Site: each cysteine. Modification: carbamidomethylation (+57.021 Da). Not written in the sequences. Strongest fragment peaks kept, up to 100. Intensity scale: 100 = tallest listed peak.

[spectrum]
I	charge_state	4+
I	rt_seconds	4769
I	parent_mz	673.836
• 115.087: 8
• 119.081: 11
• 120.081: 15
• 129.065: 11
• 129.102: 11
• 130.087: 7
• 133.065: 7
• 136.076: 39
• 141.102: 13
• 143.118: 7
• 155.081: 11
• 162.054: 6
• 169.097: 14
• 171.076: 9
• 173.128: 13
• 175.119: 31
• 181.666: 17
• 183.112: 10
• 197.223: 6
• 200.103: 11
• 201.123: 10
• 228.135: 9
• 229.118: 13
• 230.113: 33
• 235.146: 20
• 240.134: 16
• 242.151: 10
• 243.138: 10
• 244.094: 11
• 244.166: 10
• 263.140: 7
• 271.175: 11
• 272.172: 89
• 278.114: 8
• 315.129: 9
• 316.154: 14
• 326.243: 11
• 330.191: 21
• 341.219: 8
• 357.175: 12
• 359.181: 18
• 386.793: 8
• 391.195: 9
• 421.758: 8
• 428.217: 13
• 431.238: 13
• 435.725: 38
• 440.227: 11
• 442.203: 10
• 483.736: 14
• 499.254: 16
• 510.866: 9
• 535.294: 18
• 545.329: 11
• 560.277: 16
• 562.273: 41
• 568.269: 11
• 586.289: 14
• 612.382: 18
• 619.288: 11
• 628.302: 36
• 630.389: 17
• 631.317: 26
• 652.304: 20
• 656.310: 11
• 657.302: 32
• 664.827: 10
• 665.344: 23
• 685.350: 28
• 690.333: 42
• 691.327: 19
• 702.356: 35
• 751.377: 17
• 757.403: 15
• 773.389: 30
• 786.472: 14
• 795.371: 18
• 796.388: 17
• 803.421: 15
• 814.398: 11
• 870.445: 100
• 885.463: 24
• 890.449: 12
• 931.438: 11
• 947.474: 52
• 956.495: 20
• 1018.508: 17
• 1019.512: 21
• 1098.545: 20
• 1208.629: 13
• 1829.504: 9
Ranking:
1. AGAVEAEPAAGAGEQVSVEVPAAAENAAR [99%]
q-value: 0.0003 | Protein match: Electron transfer flavoprotein subunit alpha (etfA, P9WNG9) | Location: 152-180 | Species: Mycobacterium tuberculosis | Neutral mass: 2691.315 Da | Residues whose order the peaks leave open: A1-G2, V4-E5, P8-A9, A10-V18, E19-V20, N26-A28
Ion assignments: 129.065 b2; 175.119 y1; 200.103 b3; 228.135 int(GAV); 240.134 int(PAA); 315.129 int(GEQ); 357.175 int(EQV); 428.217 b5; 431.238 y4; 435.725 y9(2+); 499.254 b6; 560.277 y5; 628.302 b7; 631.317 y6; 702.356 y7; 773.389 y8; 796.388 b9; 870.445 y9; 1098.545 y11

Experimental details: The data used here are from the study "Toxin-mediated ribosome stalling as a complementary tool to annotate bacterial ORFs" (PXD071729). Sample origin: Mycobacterium tuberculosis H37Rv. Digestion of the proteins employed trypsin. Instrument = Orbitrap Eclipse.